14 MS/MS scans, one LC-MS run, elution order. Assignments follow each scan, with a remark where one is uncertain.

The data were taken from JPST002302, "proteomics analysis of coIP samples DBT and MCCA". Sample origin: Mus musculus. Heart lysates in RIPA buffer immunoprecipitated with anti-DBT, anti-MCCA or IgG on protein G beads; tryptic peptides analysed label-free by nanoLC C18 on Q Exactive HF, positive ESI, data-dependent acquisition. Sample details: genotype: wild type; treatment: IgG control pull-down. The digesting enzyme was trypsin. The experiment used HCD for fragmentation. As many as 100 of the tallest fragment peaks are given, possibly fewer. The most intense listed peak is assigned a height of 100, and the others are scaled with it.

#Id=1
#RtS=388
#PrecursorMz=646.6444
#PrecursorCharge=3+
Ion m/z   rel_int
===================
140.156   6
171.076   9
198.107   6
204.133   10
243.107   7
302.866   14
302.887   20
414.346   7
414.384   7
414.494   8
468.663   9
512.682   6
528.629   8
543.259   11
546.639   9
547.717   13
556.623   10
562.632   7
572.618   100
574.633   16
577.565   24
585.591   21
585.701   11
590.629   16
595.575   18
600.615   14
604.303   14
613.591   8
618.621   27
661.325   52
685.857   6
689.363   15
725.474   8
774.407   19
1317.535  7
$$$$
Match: GGQSGRPSM(ox)TSTIGSNAQGK isolated at M+1
Conf.: 80%
Other possibilities: GGQSGRP(ox)SMTSTIGSNAQGK isolated at M+1, probability 10%
Fragment annotation, assuming the first:
ion	m/z
y2+	204.133
b3+	243.107
b6+	543.259
y6+	604.303
y7+	661.325
y8+	774.407

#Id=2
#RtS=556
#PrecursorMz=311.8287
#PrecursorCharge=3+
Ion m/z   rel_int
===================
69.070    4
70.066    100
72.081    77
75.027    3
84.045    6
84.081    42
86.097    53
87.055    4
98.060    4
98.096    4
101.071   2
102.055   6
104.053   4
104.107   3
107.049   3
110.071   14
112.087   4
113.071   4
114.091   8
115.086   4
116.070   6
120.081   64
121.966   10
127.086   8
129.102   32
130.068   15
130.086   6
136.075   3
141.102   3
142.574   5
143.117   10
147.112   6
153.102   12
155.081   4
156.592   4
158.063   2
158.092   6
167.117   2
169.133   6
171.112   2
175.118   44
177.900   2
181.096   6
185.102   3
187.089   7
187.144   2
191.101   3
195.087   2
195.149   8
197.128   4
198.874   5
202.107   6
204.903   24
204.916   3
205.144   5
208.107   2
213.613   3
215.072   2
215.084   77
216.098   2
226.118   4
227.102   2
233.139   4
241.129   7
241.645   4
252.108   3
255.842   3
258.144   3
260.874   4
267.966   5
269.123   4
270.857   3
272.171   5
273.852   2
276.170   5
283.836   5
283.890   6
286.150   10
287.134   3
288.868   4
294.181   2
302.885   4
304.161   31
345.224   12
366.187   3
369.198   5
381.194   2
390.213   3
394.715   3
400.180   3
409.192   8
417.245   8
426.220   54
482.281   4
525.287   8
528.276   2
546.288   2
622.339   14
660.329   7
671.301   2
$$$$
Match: (+26)-MGPPVGGHR
Conf.: 70%
Other possibilities: something else, probability 30%
Fragment annotation:
ion	m/z
immonium P	70.066
immonium V	72.081
immonium M	104.053
immonium H	110.071
immonium R-NH3	112.087
internal GP-CO	127.086
a1+	130.068
internal GP	155.081
y2++	156.592
b1+	158.063
y1-NH3+	158.092
internal PV-CO	169.133
y1+	175.118
y3++	185.102
a2+	187.089
internal GH	195.087
internal PV	197.128
y4++	213.613
b2+	215.084
internal GGH	252.108
internal PPV	294.181
y3+	369.198
a4+	381.194
b4+	409.192
y4+	426.220
y5+	525.287
y6+	622.339

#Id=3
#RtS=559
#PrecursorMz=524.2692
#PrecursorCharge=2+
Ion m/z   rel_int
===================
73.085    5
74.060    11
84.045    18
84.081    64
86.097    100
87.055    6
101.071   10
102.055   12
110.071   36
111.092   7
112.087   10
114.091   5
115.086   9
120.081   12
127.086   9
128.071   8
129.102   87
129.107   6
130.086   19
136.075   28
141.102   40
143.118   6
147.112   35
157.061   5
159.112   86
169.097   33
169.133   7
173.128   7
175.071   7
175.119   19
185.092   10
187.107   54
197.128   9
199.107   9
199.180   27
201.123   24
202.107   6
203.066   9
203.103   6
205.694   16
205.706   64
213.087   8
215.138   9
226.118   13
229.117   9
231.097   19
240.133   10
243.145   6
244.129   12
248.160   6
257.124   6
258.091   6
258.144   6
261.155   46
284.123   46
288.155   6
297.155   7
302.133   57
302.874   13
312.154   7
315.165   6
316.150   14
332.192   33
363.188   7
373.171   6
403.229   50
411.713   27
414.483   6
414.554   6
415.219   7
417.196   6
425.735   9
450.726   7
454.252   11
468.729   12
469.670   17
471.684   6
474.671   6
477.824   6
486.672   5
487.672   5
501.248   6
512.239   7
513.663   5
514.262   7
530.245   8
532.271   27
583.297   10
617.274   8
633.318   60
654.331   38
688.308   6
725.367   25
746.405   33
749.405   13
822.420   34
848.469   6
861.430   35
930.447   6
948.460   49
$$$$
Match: VSDLTQ(deam)AANK
Conf.: 99%
Fragment annotation:
ion	m/z
immonium T	74.060
immonium K-NH3	84.081
immonium L/I	86.097
immonium N	87.055
y1-H2O+	129.102
y1-NH3+	130.086
y1+	147.112
a2+	159.112
b2-H2O+	169.097
internal SD-CO	175.071
b2+	187.107
internal LT-H2O	197.128
internal DL-CO	201.123
internal SD	203.066
internal TQ(deam)-CO	203.103
internal TQ(deam)-H2O	213.087
internal LT	215.138
internal DL	229.117
internal TQ(deam)	231.097
y2-H2O+	243.145
y2-NH3+	244.129
internal AAN	257.124
y2+	261.155
b3-H2O+	284.123
b3+	302.133
y3-NH3+	315.165
internal SDL	316.150
y3+	332.192
internal TQ(deam)AA	373.171
y4+	403.229
b4+	415.219
internal SDLT	417.196
y5+	532.271
y6+	633.318
y7+	746.405
y8+	861.430
y9-H2O+	930.447
y9+	948.460

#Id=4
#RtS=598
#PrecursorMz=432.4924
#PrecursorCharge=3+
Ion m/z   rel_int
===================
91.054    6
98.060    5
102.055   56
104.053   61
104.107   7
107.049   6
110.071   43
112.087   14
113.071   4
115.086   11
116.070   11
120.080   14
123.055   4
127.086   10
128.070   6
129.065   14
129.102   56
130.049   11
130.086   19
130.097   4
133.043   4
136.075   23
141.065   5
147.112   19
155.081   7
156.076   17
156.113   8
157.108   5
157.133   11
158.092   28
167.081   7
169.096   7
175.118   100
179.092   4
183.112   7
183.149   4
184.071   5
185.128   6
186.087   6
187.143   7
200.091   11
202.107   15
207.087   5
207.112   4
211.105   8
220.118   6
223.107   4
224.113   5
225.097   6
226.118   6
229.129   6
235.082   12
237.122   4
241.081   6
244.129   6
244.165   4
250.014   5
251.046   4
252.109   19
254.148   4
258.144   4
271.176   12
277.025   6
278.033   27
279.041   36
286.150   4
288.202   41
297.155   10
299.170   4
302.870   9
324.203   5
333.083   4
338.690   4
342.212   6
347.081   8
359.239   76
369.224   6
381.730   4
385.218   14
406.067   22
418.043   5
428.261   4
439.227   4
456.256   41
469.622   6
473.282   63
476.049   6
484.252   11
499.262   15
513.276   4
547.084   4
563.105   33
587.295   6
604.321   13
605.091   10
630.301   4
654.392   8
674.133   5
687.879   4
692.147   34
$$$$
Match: NHEEEMNALR and an iron(III) ion in place of three protons (+52.911 Da), position not fixed by the fragments
Conf.: 90%
Fragment annotation:
ion	m/z
immonium E	102.055
immonium M	104.053
immonium H	110.071
immonium R-NH3	112.087
y1-H2O+	157.108
internal AL-CO	157.133
y1-NH3+	158.092
y1+	175.118
internal AL	185.128
internal NA	186.087
a2+	224.113
b2-NH3+	235.082
b2+	252.109
y2-NH3+	271.176
y2+	288.202
internal NAL	299.170
y3-NH3+	342.212
y3+	359.239
y4-NH3+	456.256
y4+	473.282
b4+	563.105
y5-NH3+	587.295
y5+	604.321
b5-H2O+	674.133
b5+	692.147

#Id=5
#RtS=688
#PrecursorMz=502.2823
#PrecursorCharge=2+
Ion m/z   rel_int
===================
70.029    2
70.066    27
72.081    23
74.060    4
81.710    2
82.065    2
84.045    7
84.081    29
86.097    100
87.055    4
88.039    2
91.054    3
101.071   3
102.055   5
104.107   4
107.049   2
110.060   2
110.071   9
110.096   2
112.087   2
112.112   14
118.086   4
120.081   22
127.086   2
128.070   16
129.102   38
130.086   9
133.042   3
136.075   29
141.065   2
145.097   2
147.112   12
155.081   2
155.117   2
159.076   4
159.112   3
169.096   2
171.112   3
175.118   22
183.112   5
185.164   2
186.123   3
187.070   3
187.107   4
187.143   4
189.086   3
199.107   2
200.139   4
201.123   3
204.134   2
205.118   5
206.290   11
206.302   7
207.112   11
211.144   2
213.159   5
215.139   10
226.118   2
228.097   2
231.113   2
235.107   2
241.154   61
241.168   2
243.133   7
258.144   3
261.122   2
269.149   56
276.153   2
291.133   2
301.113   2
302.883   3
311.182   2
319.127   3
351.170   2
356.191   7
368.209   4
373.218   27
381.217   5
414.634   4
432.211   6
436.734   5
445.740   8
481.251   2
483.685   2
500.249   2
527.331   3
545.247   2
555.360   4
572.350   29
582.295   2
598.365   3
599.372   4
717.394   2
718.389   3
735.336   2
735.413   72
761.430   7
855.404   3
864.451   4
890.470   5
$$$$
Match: none found

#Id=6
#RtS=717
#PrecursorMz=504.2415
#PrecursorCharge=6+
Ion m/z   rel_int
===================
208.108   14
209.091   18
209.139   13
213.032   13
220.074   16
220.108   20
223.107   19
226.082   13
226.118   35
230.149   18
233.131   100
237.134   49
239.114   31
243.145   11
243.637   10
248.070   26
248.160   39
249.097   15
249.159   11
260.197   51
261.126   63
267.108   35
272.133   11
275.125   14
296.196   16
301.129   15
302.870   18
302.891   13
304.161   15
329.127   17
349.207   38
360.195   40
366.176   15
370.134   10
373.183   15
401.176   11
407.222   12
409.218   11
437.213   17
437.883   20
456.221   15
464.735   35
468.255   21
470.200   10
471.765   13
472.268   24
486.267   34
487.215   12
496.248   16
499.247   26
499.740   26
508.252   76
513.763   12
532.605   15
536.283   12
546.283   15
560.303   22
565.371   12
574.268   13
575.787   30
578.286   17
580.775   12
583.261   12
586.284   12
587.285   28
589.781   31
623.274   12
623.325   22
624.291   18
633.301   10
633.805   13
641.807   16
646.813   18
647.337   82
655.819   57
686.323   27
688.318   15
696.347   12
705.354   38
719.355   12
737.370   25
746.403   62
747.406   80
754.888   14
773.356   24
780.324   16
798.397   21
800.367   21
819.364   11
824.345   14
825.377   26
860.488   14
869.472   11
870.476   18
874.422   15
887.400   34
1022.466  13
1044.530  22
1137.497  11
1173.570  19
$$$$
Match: KNWVERN(deam)SYSC(cam)SVVHEGLHNHHTTK
Conf.: 90%
Fragment annotation:
ion	m/z
b2-NH3+	226.118
y2-H2O+	230.149
b2+	243.145
y4++	243.637
y2+	248.160
y3+	349.207
internal VHE	366.176
internal ERN(deam)	401.176
b6++	407.222
internal HEGL	437.213
b7-NH3++	456.221
b7++	464.735
y4-H2O+	468.255
y4+	486.267
b8-H2O++	499.247
b8-NH3++	499.740
b8++	508.252
y9-H2O++	513.763
y14+++	532.605
y10-H2O++	578.286
b9-H2O++	580.775
y10++	587.285
b9++	589.781
y5+	623.325
b10-H2O++	624.291
b10++	633.301
b10++ iso1	633.805
y11-H2O++	646.813
y11++	655.819
y12-H2O++	696.347
y12++	705.354
y6-H2O+	719.355
y6+	737.370
y13++	754.888
y14++	798.397
y7+	874.422
y9+	1044.530
y10+	1173.570

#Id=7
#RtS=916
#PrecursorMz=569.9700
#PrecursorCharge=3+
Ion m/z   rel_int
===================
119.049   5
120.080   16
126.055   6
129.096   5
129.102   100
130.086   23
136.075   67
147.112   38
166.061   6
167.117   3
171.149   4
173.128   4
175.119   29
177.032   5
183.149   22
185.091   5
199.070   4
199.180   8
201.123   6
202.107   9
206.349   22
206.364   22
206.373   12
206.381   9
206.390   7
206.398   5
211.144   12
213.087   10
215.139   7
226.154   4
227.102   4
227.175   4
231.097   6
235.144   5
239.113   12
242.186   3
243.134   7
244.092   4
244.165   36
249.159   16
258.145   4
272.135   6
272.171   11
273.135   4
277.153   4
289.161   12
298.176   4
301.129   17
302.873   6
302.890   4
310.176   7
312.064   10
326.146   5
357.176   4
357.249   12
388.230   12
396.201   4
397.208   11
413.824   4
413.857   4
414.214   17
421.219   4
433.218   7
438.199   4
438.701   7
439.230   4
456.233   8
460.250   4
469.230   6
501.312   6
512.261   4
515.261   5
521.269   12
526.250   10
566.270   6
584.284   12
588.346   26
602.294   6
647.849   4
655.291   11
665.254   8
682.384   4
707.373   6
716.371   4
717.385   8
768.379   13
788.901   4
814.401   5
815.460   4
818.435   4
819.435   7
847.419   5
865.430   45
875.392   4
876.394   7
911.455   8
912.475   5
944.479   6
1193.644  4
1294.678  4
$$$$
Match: IYHTSIKPLEQ(deam)SYK
Conf.: 99%
Fragment annotation:
ion	m/z
y1-H2O+	129.102
y1-NH3+	130.086
immonium Y	136.075
y1+	147.112
a2+	249.159
b2+	277.153
y2+	310.176
internal HTS	326.146
b3-H2O+	396.201
y3+	397.208
b3+	414.214
y7++	433.218
internal HTSI	439.230
internal PLEQ(deam)	469.230
b4+	515.261
y4+	526.250
b5-H2O+	584.284
b5+	602.294
y11++	647.849
y5+	655.291
y12-H2O++	707.373
y12++	716.371
y6+	768.379
y13-H2O++	788.901
y7-H2O+	847.419
y7+	865.430
y10+	1193.644
y11+	1294.678

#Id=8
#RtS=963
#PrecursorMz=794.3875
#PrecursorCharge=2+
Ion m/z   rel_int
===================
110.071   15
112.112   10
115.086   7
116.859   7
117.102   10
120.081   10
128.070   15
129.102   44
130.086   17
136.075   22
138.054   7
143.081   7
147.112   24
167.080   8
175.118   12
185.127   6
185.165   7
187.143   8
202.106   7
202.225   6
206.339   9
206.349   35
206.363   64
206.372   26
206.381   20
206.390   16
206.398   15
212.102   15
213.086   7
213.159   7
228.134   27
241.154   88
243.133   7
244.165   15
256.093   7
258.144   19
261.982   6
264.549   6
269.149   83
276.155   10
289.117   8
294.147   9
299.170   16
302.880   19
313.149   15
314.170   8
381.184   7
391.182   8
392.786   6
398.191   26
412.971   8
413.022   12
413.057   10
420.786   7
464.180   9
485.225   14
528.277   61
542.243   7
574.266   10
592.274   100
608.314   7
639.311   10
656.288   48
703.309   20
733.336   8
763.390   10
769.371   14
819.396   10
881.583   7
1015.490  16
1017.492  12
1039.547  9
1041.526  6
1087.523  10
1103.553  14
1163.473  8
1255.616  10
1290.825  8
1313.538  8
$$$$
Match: (+26)-LEESGGGLVQPGGSM(ox)K
Conf.: 80%
Other possibilities: (+26)-LEESGGGLVQP(ox)GGSMK, probability 10%
Fragment annotation, assuming the first:
ion	m/z
a1+	112.112
y1-H2O+	129.102
y1-NH3+	130.086
y1+	147.112
internal PGG	212.102
internal GGL	228.134
a2+	241.154
b2+	269.149
y2+	294.147
y3+	381.184
b3+	398.191
b4+	485.225
y6-CH4SO+	528.277
b5+	542.243
y6-H2O+	574.266
y6+	592.274
b7+	656.288
y7-NH3+	703.309
b8+	769.371
y8+	819.396
y12-CH4SO+	1039.547
y12+	1103.553
y14-CH4SO+	1255.616

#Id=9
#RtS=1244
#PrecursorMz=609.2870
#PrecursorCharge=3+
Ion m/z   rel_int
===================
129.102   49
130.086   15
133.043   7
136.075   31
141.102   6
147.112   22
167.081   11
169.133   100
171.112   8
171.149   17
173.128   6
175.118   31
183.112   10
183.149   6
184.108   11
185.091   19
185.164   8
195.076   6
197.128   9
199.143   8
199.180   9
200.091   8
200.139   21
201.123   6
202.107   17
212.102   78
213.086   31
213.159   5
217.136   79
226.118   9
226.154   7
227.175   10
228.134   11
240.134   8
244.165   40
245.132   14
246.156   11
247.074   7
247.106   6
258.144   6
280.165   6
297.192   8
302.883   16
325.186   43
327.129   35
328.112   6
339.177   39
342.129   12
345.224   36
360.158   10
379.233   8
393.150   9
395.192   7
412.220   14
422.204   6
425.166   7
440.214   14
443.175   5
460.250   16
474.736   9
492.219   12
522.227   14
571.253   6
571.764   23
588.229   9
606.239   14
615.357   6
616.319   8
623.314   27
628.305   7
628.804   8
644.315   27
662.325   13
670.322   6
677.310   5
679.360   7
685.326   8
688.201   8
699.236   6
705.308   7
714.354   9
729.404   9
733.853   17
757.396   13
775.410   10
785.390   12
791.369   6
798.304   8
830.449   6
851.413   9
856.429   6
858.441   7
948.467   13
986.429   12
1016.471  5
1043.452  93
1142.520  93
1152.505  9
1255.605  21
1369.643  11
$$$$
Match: IMDPNIVGN(-nh3)EHYDVAR
Conf.: 70%
Other possibilities: something else, probability 30%
Fragment annotation:
ion	m/z
immonium Y	136.075
y1+	175.118
a2+	217.136
b2+	245.132
y2+	246.156
internal PNI	325.186
internal DPN	327.129
y3+	345.224
b3+	360.158
internal DPNI	440.214
y4+	460.250
y9++	522.227
b5+	571.253
y10++	571.764
y5+	623.314
y11++	628.305
y11++ iso1	628.804
y12++	685.326
y13++	733.853
y14++	791.369
y8+	986.429
y9+	1043.452
y10+	1142.520
y11+	1255.605
y12+	1369.643

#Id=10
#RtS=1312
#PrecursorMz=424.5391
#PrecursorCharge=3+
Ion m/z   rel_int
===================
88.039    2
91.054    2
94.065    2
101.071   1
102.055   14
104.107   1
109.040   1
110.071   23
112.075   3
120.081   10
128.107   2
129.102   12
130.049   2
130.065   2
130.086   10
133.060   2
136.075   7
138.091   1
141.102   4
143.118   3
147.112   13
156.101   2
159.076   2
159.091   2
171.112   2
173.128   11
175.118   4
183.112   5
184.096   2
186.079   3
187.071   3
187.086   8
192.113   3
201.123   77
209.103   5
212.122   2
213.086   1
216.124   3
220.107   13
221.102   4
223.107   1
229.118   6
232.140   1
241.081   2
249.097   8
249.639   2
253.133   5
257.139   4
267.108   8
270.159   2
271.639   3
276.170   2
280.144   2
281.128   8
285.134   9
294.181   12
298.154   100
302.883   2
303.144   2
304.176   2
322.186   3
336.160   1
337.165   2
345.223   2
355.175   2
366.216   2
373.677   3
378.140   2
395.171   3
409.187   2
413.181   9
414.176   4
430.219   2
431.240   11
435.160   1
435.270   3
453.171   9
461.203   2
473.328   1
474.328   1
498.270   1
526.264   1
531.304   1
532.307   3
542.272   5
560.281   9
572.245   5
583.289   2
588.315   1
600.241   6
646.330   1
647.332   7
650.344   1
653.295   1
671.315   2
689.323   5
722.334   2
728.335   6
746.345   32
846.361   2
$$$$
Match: FKDLGEEHFK with a sodium ion in place of a proton (+21.982 Da) (unlocalised)
Conf.: 90%
Fragment annotation:
ion	m/z
immonium E	102.055
immonium H	110.071
immonium F	120.081
y1-H2O+	129.102
y1-NH3+	130.086
y1+	147.112
y3++	216.124
y4-H2O++	271.639
b2+	276.170
y2+	294.181
y5-H2O++	336.160
y6++	373.677
b3-H2O+	395.171
b3+	413.181
internal EHF	414.176
y7++	430.219
y3+	431.240
internal GEEH	453.171
a4+	498.270
b4+	526.264
y4-H2O+	542.272
y4+	560.281
b5+	583.289
y5-H2O+	671.315
y5+	689.323
y6-H2O+	728.335
y6+	746.345

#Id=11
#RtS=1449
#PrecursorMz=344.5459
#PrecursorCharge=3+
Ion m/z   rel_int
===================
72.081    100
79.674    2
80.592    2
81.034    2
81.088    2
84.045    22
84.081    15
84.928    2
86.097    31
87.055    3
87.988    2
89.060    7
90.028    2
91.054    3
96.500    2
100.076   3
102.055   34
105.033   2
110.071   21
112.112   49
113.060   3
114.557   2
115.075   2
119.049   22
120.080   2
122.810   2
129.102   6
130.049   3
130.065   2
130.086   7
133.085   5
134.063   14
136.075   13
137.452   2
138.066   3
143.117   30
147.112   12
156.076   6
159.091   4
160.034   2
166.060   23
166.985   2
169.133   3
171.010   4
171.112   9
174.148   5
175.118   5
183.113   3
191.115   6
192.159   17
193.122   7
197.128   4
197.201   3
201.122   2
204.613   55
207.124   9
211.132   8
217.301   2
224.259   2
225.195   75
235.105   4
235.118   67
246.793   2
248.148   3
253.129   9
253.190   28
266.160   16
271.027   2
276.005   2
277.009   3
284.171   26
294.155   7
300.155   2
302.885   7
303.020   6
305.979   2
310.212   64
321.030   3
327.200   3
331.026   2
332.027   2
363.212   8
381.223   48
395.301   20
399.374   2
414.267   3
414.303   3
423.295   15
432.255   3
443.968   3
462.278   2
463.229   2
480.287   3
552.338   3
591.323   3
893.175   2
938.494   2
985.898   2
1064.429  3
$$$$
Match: (+26)-LIGIEVPHK
Conf.: 90%
Fragment annotation:
ion	m/z
immonium V	72.081
immonium E-H2O	84.045
immonium K-NH3	84.081
immonium L/I	86.097
immonium E	102.055
immonium H	110.071
a1+	112.112
y1-H2O+	129.102
y1-NH3+	130.086
internal IG-CO	143.117
y1+	147.112
internal VP-CO	169.133
internal IG	171.112
y3++	191.115
internal VP	197.128
internal PH-CO	207.124
a2+	225.195
internal PH	235.118
b2+	253.190
y2-H2O+	266.160
y2+	284.171
internal GIE	300.155
b3+	310.212
y3-H2O+	363.212
y3+	381.223
a4+	395.301
b4+	423.295
y4-H2O+	462.278
internal EVPH	463.229
y4+	480.287
b5+	552.338
y5-H2O+	591.323

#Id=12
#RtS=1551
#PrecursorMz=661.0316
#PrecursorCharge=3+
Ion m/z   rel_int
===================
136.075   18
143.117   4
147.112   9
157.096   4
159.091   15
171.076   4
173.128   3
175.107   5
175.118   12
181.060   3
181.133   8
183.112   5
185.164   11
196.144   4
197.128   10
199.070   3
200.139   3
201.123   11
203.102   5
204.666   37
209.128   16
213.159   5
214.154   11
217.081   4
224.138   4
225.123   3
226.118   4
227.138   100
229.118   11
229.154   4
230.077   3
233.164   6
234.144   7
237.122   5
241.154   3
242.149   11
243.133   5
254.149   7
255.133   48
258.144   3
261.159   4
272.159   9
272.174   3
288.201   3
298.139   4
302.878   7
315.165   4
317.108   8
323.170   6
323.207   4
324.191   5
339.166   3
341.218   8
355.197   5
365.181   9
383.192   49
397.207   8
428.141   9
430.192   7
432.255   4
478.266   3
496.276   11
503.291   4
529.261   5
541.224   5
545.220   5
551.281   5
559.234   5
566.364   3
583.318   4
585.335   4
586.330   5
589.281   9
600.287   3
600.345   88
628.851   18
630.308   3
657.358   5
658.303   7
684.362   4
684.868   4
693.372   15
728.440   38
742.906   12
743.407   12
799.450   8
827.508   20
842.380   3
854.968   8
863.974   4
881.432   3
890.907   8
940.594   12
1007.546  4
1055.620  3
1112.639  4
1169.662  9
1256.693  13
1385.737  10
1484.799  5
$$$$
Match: unassigned

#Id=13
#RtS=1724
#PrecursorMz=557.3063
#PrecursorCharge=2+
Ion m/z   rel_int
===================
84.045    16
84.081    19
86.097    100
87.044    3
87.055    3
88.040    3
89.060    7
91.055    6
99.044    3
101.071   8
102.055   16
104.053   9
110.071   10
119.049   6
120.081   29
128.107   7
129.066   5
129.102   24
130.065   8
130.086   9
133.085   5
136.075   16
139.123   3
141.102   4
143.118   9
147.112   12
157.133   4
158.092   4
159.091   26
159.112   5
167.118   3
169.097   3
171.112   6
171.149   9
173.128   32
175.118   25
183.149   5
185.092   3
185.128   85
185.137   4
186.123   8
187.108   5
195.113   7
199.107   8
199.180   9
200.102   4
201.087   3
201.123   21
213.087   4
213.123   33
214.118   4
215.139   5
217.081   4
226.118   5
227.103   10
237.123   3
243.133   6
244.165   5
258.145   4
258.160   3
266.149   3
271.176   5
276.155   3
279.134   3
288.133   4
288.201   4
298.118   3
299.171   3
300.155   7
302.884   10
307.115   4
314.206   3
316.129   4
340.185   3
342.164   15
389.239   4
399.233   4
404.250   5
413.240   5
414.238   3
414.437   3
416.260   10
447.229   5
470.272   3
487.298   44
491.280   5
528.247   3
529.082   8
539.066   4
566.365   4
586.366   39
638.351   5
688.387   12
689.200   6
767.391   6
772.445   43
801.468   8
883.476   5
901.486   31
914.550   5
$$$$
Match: (ac)-GLEWVAQIR
Conf.: 85%
Other possibilities: something else, probability 15%
Fragment annotation:
ion	m/z
immonium E-H2O	84.045
immonium L/I	86.097
immonium Q	101.071
immonium E	102.055
internal VA-CO	143.118
y1-NH3+	158.092
immonium W	159.091
internal VA	171.112
y1+	175.118
a2+	185.128
b2-H2O+	195.113
internal AQ	200.102
b2+	213.123
internal LE-CO	215.139
internal LE	243.133
y2-NH3+	271.176
internal EW-CO	288.133
y2+	288.201
internal EW-H2O	298.118
internal VAQ	299.171
internal EW	316.129
b3+	342.164
y3-NH3+	399.233
y3+	416.260
y4-NH3+	470.272
y4+	487.298
b4+	528.247
y5+	586.366
y6+	772.445
y7-H2O+	883.476
y7+	901.486

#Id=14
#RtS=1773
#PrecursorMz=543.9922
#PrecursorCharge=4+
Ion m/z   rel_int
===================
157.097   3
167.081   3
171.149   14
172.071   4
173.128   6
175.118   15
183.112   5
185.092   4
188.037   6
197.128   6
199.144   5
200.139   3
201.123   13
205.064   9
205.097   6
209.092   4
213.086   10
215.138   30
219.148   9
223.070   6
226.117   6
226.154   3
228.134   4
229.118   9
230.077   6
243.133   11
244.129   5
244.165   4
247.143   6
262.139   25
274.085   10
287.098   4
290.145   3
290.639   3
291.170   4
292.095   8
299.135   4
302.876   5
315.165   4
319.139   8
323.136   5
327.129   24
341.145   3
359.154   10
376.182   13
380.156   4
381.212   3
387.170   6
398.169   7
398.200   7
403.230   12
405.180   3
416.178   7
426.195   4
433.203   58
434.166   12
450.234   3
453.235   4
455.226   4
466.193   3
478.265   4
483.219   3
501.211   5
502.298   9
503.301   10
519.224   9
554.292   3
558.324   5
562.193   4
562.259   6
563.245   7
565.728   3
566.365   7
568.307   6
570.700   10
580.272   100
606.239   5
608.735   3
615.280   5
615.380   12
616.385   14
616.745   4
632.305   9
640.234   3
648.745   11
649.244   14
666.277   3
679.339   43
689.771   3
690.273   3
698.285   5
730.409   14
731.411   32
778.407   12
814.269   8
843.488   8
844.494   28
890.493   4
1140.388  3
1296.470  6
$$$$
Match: GM(ox)SLNLEPDNVGVVVFGNDK + an iron(III) ion in place of three protons (+52.911 Da) (site open)
Conf.: 90%
Fragment annotation:
ion	m/z
b2+	205.064
y2-H2O+	244.129
y2+	262.139
b3-H2O+	274.085
internal GND	287.098
y5++	290.639
b3+	292.095
internal SLN	315.165
internal FGN	319.139
internal PDN	327.129
y3-NH3+	359.154
y3+	376.182
b4-H2O+	387.170
internal VVFG	403.230
b4+	405.180
y4-NH3+	416.178
internal PDNV	426.195
y4+	433.203
internal FGND	434.166
b5-CH4SO+	455.226
internal PDNVG	483.219
b5-H2O+	501.211
b5+	519.224
y5-H2O+	562.259
y5-NH3+	563.245
b6-CH4SO+	568.307
y5+	580.272
b6-NH3+	615.280
b6+	632.305
y6+	679.339
y7+	778.407
b10+	1140.388
b12+	1296.470